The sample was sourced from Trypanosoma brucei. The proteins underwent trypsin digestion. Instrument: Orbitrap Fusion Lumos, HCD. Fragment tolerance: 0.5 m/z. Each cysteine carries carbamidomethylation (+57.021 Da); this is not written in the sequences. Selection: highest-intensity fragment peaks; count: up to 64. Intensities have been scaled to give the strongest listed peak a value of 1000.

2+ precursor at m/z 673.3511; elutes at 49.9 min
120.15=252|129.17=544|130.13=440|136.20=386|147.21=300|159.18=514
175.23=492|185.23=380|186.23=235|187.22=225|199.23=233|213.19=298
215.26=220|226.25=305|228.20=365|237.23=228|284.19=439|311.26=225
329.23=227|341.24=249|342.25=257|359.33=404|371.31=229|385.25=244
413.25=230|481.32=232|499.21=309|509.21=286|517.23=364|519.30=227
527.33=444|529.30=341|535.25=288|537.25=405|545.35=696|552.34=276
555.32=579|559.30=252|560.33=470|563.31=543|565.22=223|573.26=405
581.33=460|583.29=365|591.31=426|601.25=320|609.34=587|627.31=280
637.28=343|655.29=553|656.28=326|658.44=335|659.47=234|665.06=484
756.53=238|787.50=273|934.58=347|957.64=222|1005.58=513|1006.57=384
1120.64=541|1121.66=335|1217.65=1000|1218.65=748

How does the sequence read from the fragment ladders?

Precursor neutral mass is 1344.688 Da (m/z 673.3511, charge state 2+).

y ions read from the C-terminal end; the starting point is water plus a proton (19.018):
y1 175.23: +156.21 = R
y3 359.33: +184.10 = a gap that could be A + L/I, or P + S
y4 545.35: +186.02 = W
y5 658.44: +113.09 = L/I
y6 787.50: +129.06 = E
y7 934.58: +147.08 = F
y8 1005.58: +71.00 = A
y9 1120.64: +115.06 = D
y10 1217.65: +97.01 = P
From the end of the y ladder to the whole peptide (MH+): 128.04 = K/Q

Starting from a proton (1.007), the b series reads from the N-terminus:
b2 226.25: +225.24 = a gap that could be K/Q + P
b3 341.24: +114.99 = D
b5 559.30: +218.06 = a gap that could be A + F, or A + M(+15.99), or M + S

From these steps alone: (K/Q)PDAFELW[gap 184.10]R. L = Leu or Ile.

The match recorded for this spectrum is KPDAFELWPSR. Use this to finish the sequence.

The gap of 184.10 is PS, calculated 184.085.
Whole peptide: calculated 1344.683 Da, measured 1344.688.

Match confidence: 99%
Fragment assignments:
1217.65,y10
1218.65,y10 13C
545.35,y4
609.34,y10(2+)
1120.64,y9
159.18,W immonium
1005.58,y8
175.23,y1
359.33,y3
1006.57,y8 13C
934.58,y7
658.44,y5
1121.66,y9 13C
226.25,b2
787.50,y6
342.25,y3-NH3
559.30,b5
120.15,F immonium
341.24,b3
385.25,y6-H2O(2+)